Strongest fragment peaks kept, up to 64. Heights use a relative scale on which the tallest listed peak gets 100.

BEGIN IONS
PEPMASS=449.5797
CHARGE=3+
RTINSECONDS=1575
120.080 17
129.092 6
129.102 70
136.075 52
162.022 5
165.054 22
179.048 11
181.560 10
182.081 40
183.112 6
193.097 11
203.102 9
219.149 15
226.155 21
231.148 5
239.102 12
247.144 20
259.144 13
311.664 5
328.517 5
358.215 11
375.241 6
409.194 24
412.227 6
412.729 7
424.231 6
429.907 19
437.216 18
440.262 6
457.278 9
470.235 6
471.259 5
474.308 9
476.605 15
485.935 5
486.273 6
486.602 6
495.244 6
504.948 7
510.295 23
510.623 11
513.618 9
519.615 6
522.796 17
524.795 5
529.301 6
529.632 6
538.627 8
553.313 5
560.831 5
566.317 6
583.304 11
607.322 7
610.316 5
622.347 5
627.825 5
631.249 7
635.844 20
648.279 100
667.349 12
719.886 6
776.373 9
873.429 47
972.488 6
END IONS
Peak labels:
- 648.279: y5
- 873.429: y7
- 437.216: y7++
- 120.080: imm(F)
- 259.144: b2-NH3
- 358.215: b3-NH3
- 179.048: y1
- 474.308: b4
- 457.278: b4-NH3
- 776.373: y6
- 631.249: y5-NH3
- 470.235: int PRSE
- 375.241: b3
- 972.488: y8
Candidate sequences: {"KFVVPKPRSEC[+57.0215]": "almost certain, 99%"}
Modified residues: carbamidomethylation on C11
Elemental formula: C60H99N17O16S
Calculated monoisotopic mass: 1345.7176 Da
Precursor error: -0.3 ppm
Matched intensity: 31%
Bond coverage: 5 of 10
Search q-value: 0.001
Neutral mass: 1345.717 Da
Termini: one end was not made by the enzyme
Residues whose order the peaks leave open: K1-V3, P7-E10

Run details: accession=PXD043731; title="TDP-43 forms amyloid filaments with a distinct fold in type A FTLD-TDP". The sample comes from Homo sapiens. Digestion protease: chymotrypsin. Which instrument and fragmentation? Orbitrap Eclipse and HCD.